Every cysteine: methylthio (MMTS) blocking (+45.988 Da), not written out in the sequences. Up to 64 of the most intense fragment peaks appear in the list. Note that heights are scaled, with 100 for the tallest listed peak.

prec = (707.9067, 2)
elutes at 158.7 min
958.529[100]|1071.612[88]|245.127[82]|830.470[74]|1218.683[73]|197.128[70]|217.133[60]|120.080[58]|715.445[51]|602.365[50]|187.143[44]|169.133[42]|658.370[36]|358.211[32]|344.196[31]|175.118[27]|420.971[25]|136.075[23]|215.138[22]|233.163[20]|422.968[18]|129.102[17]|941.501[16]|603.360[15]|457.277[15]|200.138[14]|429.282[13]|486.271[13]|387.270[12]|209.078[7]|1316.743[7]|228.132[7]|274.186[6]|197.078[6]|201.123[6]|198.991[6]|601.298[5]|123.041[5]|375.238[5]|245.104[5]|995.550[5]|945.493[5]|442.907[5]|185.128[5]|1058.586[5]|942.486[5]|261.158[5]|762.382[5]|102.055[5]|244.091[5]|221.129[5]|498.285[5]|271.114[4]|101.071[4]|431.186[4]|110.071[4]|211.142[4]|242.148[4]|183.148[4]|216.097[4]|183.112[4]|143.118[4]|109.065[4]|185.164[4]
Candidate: VPFLQDISQLVR
P(correct): 0.99
Other possibilities: none in contention
Explained intensity: 77%
Bonds covered: 10 of 11
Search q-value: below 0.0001
Precursor neutral mass: 1413.799 Da
Assignments:
101.071: imm. Q
120.080: imm. F
169.133: a2
175.118: y1
183.112: internal IS-H2O
197.128: b2
201.123: internal IS
216.097: internal SQ
217.133: internal PF-CO
233.163: internal FL-CO
242.148: internal LQ
244.091: internal QD
245.127: internal PF
261.158: internal FL
274.186: y2
344.196: b3
358.211: internal PFL
387.270: y3
429.282: a4
457.277: b4
486.271: internal PFLQ
601.298: internal PFLQD
602.365: y5
658.370: y11²⁺
715.445: y6
830.470: y7
941.501: y8-NH3
958.529: y8
1071.612: y9
1218.683: y10

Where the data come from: In terms of species, the sample is from Saccharomyces cerevisiae. The sample: material: whole cell lysate, affinity pulldown eluate; medium: YPD; time: mid-exponential phase. The protein sample was treated with trypsin for digestion. Tandem mass spectra were obtained on Q Exactive.